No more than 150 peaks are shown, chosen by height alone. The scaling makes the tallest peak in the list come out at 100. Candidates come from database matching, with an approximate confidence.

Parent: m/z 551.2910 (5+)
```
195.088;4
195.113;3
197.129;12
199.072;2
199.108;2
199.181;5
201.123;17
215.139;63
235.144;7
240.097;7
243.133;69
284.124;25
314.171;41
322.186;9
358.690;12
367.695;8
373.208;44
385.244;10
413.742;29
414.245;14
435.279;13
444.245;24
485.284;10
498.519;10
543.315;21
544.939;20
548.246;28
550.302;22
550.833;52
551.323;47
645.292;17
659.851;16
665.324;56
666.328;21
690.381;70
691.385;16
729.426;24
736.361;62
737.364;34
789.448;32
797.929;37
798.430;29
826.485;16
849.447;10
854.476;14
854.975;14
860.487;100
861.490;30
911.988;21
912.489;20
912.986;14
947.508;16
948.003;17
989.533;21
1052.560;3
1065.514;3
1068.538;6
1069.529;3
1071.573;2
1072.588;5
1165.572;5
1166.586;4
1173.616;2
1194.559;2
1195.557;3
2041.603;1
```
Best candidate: ELGHEPVPADLGEVRTPEPPESLKR - fairly high
Molecular formula: C120H194N34O40
Monoisotopic mass: 2751.4192 Da
Precursor error: -0.2 ppm
Matched intensity: 34%
Protein match: Myb-related protein B (Mybl2, P48972)
Species: Mus musculus
Observed mass: 2751.419 Da
Order taken from the database: E1-L2, G3-P8, G12-T16, P17-E18, P20-R25
What each peak is:
- a2, 215.139
- b2, 243.133
- int PAD, 284.124
- y7(2+), 413.742
- y7(2+) isotope, 414.245
- b5-H2O, 548.246
- b6-H2O, 645.292
- y6, 729.426
- y14(2+), 797.929
- y14(2+) isotope, 798.430
- y7, 826.485
- y15(2+), 854.476
- y15(2+) isotope, 854.975
- y16(2+), 911.988
- y16(2+) isotope, 912.489
- y16(2+) 2nd isotope, 912.986
- y17(2+), 947.508
- y17(2+) isotope, 948.003
- y9, 1052.560
Apparently also in the isolation window: LEAVFVAPEK [z=2] - b3 314.171, y3 373.208, y4 444.245, y5 543.315, y6 690.381, y7 789.448, y8 860.487, y9 989.533

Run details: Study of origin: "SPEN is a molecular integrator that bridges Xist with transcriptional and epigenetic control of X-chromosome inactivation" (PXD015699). Taxon: Mus musculus. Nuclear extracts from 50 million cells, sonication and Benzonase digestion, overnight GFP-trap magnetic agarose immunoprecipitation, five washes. Enzymatic digestion was performed using trypsin. Setup: Q Exactive HF-X, HCD.